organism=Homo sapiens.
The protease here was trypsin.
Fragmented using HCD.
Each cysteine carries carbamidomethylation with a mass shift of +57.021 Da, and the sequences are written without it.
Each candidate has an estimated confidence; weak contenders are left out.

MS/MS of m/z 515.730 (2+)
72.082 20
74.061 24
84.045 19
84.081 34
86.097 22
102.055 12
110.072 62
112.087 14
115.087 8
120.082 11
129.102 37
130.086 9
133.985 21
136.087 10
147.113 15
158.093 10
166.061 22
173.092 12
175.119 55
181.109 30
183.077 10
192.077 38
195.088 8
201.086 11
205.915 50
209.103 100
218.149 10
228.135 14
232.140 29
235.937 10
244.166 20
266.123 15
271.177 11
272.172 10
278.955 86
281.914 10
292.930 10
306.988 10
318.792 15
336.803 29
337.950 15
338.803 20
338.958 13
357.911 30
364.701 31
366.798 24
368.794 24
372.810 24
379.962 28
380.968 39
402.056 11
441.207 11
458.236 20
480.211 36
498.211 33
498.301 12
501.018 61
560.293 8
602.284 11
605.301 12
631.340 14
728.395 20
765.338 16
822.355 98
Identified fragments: 175.119 (y1), 232.140 (y2), 458.236 (y4), 605.301 (y5), 765.338 (y6), 822.355 (y7), 480.211 (y8(2+)), 209.103 (b2), 266.123 (b3), 158.093 (y1-NH3), 441.207 (y4-NH3), 181.109 (a2), 84.045 (immonium E-H2O), 102.055 (immonium E), 110.072 (immonium H), 112.087 (immonium R-NH3), 120.082 (immonium F)
Candidate: AHGCFPEGR (prob. 99%)
Modified residues: only the fixed ones
Calculated monoisotopic mass: 1029.4450 Da
Cleavages seen: 7 of 8
Source protein: Interferon regulatory factor 2-binding protein 2 (IRF2BP2, Q7Z5L9)
Position in protein: 62-70
Measured neutral mass: 1029.445 Da